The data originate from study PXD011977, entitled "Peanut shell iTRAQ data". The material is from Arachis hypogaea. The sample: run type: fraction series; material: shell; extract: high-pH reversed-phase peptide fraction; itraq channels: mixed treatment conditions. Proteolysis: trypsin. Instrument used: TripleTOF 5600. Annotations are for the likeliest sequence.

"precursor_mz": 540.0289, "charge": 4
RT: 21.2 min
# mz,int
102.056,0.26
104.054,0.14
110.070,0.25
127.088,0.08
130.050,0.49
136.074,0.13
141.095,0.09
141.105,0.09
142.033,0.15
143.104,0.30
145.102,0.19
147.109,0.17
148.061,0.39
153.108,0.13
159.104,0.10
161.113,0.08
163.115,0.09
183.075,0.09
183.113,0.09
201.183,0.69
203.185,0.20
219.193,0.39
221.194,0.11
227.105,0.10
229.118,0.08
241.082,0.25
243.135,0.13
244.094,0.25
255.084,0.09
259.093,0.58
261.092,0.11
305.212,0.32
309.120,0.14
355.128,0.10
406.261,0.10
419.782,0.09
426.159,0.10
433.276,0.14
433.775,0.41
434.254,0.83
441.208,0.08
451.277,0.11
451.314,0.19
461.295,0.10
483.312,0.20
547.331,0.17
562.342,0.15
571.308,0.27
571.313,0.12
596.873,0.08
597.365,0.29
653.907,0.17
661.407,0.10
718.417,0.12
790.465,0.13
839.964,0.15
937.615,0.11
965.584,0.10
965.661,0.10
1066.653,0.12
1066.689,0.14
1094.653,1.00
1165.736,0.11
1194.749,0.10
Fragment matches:
| m/z | ion |
|---|---|
| 104.054 | immonium M |
| 130.050 | y1-H2O |
| 148.061 | y1 |
| 259.093 | y2-H2O |
| 305.212 | whole tag |
| 406.261 | a1 |
| 433.775 | b2²⁺ |
| 434.254 | b1 |
| 483.312 | b3²⁺ |
| 597.365 | b5²⁺ |
| 653.907 | b6²⁺ |
| 718.417 | b7²⁺ |
| 839.964 | b10²⁺ |
| 937.615 | a3 |
| 1094.653 | b4 |
Assignment: [iTRAQ8plex]-EK[iTRAQ8plex]VEVIEAGDAMEE
Posterior probability: 99%
Modifications: an iTRAQ 8-plex tag on the N-terminus and an iTRAQ 8-plex tag on K2
Calculated mass: 2156.1132 Da
Intensity explained: 42%
Bond coverage: 9 of 13
Measured neutral mass: 2156.086 Da